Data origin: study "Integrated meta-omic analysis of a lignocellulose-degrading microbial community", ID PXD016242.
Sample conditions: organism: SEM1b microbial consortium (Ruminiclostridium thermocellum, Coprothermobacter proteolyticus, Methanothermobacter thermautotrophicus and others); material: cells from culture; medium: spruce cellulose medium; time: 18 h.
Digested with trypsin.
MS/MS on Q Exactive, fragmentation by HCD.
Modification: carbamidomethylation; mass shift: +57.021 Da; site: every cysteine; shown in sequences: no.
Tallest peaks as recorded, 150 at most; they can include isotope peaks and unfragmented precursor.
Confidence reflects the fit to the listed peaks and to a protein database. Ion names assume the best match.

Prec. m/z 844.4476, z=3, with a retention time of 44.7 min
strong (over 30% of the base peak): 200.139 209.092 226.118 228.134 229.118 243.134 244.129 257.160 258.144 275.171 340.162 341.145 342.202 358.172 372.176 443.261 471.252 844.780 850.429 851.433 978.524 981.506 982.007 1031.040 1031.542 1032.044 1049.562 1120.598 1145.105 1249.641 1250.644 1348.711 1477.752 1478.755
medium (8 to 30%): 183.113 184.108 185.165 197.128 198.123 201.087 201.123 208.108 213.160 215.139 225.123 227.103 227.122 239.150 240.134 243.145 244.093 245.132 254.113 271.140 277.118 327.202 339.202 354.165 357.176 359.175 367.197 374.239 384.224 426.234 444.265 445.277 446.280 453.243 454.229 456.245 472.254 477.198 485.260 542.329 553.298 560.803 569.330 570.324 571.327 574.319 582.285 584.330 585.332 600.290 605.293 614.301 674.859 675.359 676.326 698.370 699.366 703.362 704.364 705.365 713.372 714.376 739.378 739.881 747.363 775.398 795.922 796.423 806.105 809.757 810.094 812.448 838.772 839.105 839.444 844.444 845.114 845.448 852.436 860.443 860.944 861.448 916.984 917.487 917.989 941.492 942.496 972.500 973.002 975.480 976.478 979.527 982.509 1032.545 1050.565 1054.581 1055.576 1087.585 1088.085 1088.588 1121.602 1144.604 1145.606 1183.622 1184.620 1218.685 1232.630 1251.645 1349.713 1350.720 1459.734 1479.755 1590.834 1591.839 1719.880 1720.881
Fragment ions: 275.171 (y(2) +QK); 374.239 (y(3) +V); 445.277 (y(4) +A); 574.319 (y(5) +E); 703.362 (y(6) +E); 850.429 (y(7) +F); 978.524 (y(8) +K); 1049.562 (y(9) +A); 1120.598 (y(10) +A); 560.803 (y(10)(2+)); 1249.641 (y(11) +E); 1348.711 (y(12) +V); 674.859 (y(12)(2+)); 1477.752 (y(13) +E); 739.378 (y(13)(2+)); 1590.834 (y(14) +I); 795.922 (y(14)(2+)); 1719.880 (y(15) +E); 860.443 (y(15)(2+)); 916.984 (y(16)(2+) +L); 981.506 (y(17)(2+) +E); 1031.040 (y(18)(2+) +V); 1087.585 (y(19)(2+) +I); 1144.604 (y(20)(2+) +N); 806.105 (y(21)(3+) +K); 244.129 (b(2) +DK); 358.172 (b(3) +N); 471.252 (b(4) +I); 570.324 (b(5) +V); 699.366 (b(6) +E); 812.448 (b(7) +L); 941.492 (b(8) +E); 1054.581 (b(9) +I); 1183.622 (b(10) +E); 257.160 (y(2)-H2O); 258.144 (y(2)-NH3); 1031.542 (y(9)-H2O); 1459.734 (y(13)-H2O); 972.500 (y(17)-H2O(2+)); 973.002 (y(17)-NH3(2+)); 226.118 (b(2)-H2O); 227.103 (b(2)-NH3); 340.162 (b(3)-H2O); 341.145 (b(3)-NH3); 453.243 (b(4)-H2O); 454.229 (b(4)-NH3); 553.298 (b(5)-NH3); 443.261 (a(4)); 542.329 (a(5)); 838.772 (parent-NH3(3+)); 844.444 (parent(3+)); 185.165 (IV-CO internal); 200.139 (AK internal); 201.087 (EA internal); 201.123 (VE-CO internal); 213.160 (IV internal); 215.139 (EL-CO internal); 225.123 (EL-H2O internal); 228.134 (NI internal); 229.118 (VE internal); 243.134 (EL internal); 243.145 (KN internal); 277.118 (FE internal); 327.202 (NIV internal); 342.202 (IVE internal); 354.165 (ELE-H2O internal); 372.176 (ELE internal); 456.245 (NIVE internal); 477.198 (FEEA internal); 485.260 (ELEI internal); 227.122 (b(2)-H2O iso1); 245.132 (b(2) iso1); 359.175 (b(3) iso1); 444.265 (a(4) iso1); 446.280 (y(4) iso1); 472.254 (b(4) iso1); 571.327 (b(5) iso1); 675.359 (y(12)(2+) iso1); 704.364 (y(6) iso1); 705.365 (y(6) iso2); 739.881 (y(13)(2+) iso1); 796.423 (y(14)(2+) iso1); 839.105 (parent-NH3(3+) iso1); 839.444 (parent-NH3(3+) iso2); 844.780 (parent(3+) iso1); 845.114 (parent(3+) iso2); 845.448 (parent(3+) iso3); 851.433 (y(7) iso1); 852.436 (y(7) iso2); 860.944 (y(15)(2+) iso1); 861.448 (y(15)(2+) iso2); 917.487 (y(16)(2+) iso1); 917.989 (y(16)(2+) iso2); 942.496 (b(8) iso1); 979.527 (y(8) iso1); 982.007 (y(17)(2+) iso1); 982.509 (y(17)(2+) iso2); 1032.545 (y(9)-H2O iso1); 1050.565 (y(9) iso1); 1055.576 (b(9) iso1); 1088.085 (y(19)(2+) iso1); 1088.588 (y(19)(2+) iso2); 1121.602 (y(10) iso1); 1145.105 (y(20)(2+) iso1); 1145.606 (y(20)(2+) iso2); 1184.620 (b(10) iso1); 1250.644 (y(11) iso1); 1251.645 (y(11) iso2); 1349.713 (y(12) iso1); 1350.720 (y(12) iso2); 1478.755 (y(13) iso1); 1479.755 (y(13) iso2); 1591.839 (y(14) iso1); 1720.881 (y(15) iso1)
Best match: DKNIVELEIEVEAAKFEEAVQK - 0.99
PTMs: none
Chemical formula: C112H183N27O39
Matched intensity: 85%
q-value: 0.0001
Residues the ladder does not order: Q21-K22